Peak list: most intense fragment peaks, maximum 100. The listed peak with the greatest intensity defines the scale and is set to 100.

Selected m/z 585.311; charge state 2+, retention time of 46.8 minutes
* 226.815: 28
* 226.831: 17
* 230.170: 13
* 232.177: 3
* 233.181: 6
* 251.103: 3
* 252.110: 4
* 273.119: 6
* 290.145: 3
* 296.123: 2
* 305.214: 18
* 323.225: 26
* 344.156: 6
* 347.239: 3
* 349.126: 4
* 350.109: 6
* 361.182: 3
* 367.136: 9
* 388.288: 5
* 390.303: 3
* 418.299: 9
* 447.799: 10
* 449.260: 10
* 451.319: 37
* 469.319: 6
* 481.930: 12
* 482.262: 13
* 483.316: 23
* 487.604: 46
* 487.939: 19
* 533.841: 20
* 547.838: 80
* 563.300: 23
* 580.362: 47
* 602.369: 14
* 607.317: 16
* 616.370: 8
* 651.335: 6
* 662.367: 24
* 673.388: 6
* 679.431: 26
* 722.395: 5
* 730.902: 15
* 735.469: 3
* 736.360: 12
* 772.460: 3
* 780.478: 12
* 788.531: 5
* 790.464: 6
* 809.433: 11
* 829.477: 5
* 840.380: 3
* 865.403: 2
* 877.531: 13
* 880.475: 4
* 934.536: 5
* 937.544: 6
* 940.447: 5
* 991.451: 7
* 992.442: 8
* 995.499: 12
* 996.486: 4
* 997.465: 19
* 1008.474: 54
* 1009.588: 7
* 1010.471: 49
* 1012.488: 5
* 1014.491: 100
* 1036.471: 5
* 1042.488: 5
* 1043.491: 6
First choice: (tmtpro)-EEVFADR
Posterior probability: 90%
Also possible: n/a
Formula: C45[13C]7H81N11[15N]2O17; Calculated mass: 1168.6049 Da; Explained intensity: 14%; Bonds covered: 6 of 6; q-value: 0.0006; Precursor neutral mass: 1168.607 Da
Explained peaks:
273.119	y2-NH3+
290.145	y2+
305.214	whole tag
344.156	y3-NH3+
361.182	y3+
563.300	b2+
607.317	y5+
662.367	b3+
736.360	y6+
809.433	b4+
880.475	b5+
995.499	b6+

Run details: Protease: trypsin. Acquisition was done on Orbitrap Fusion Lumos.